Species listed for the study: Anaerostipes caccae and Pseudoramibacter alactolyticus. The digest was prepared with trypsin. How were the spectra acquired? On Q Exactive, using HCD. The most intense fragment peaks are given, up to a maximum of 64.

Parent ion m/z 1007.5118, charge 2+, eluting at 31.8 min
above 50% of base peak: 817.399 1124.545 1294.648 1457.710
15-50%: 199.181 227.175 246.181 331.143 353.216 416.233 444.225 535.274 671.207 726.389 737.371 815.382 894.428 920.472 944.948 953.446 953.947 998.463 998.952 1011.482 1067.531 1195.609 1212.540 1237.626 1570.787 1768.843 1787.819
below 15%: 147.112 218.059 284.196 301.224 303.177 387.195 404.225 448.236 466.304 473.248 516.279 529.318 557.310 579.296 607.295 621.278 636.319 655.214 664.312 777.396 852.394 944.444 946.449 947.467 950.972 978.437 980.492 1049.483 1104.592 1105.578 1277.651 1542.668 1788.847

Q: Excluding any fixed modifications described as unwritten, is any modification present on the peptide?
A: Yes: carbamidomethylation on C4.

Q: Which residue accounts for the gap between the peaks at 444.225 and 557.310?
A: The residue matching the gap of 113.085 is leucine or isoleucine (L/I), residue mass 113.084.

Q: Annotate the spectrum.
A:
| m/z | ion |
|---|---|
| 147.112 | y_1 |
| 246.181 | y_2 |
| 448.236 | y_4 |
| 535.274 | y_5 |
| 636.319 | y_6 |
| 737.371 | y_7 |
| 852.394 | y_8 |
| 980.492 | y_9 |
| 1067.531 | y_10 |
| 1124.545 | y_11 |
| 1237.626 | y_12 |
| 1294.648 | y_13 |
| 1457.710 | y_14 |
| 1570.787 | y_15 |
| 1787.819 | y_17 |
| 894.428 | y_17 2+ |
| 950.972 | y_18 2+ |
| 227.175 | b_2 |
| 284.196 | b_3 |
| 444.225 | b_4 |
| 557.310 | b_5 |
| 777.396 | b_7 |
| 1277.651 | b_12 |
| 1768.843 | b_17 |
| 199.181 | a_2 |
| 416.233 | a_4 |
| 529.318 | a_5 |
| 218.059 | internal-GC[Carbamidomethyl] |
| 331.143 | internal-LGC[Carbamidomethyl] |

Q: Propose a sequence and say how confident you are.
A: ILGC[Carbamidomethyl]IYGLGSKDTTSSDVK
How sure: 99%

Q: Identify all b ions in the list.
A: b2, b3, b4, b5, b7, b12 and b17.

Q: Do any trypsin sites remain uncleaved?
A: 1; cleavage was missed after K11.

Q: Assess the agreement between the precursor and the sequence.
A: Calc. m/z 1007.5117, error +0.1 ppm.